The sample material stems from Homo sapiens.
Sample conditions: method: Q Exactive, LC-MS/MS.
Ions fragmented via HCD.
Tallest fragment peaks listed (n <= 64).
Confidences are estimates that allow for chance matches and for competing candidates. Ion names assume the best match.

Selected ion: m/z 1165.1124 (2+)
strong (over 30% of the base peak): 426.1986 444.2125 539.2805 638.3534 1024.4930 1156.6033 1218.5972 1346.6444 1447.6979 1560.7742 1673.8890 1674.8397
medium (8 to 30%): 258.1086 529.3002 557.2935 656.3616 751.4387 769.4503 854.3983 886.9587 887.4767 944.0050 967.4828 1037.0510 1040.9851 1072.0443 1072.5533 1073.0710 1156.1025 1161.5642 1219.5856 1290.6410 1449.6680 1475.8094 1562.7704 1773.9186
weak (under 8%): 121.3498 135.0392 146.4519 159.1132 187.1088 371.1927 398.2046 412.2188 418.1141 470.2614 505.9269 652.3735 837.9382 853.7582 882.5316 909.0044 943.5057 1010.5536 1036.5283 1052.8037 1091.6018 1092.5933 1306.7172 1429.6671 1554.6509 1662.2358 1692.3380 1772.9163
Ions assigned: [(854.3983, "y7"), (967.4828, "y8"), (1024.4930, "y9"), (1161.5642, "y10"), (1218.5972, "y11"), (1346.6444, "y13"), (1447.6979, "y14"), (1560.7742, "y15"), (1673.8890, "y16"), (1772.9163, "y17"), (886.9587, "y17 2+"), (943.5057, "y18 2+"), (1036.5283, "y20 2+"), (1072.0443, "y21 2+"), (187.1088, "b2"), (444.2125, "b5"), (557.2935, "b6"), (656.3616, "b7"), (769.4503, "b8"), (882.5316, "b9"), (1475.8094, "b16"), (909.0044, "b19 2+"), (1091.6018, "b22 2+"), (1429.6671, "y14-H2O"), (426.1986, "b5-H2O"), (539.2805, "b6-H2O"), (638.3534, "b7-H2O"), (751.4387, "b8-H2O"), (159.1132, "a2"), (529.3002, "a6"), (1156.1025, "parent-H2O 2+"), (1156.6033, "parent-NH3 2+"), (258.1086, "int. AGE"), (371.1927, "int. AGEI"), (944.0050, "y18 2+ isotope"), (1072.5533, "y21 2+ isotope")]
Likeliest peptide: SVAGEIVLITGAGHGIGRQTTYE - confident
PTMs: none
Theoretical neutral mass: 2328.2074 Da
Error: +1.2 ppm
From protein: 17-beta-hydroxysteroid dehydrogenase 13 (HSD17B13, Q7Z5P4)
Protein positions: 33-55
Taxon: Homo sapiens
Neutral mass: 2328.210 Da
Order taken from the database: S1-V2, G4-E5, G11-A12, G17-Q19, T20-Y22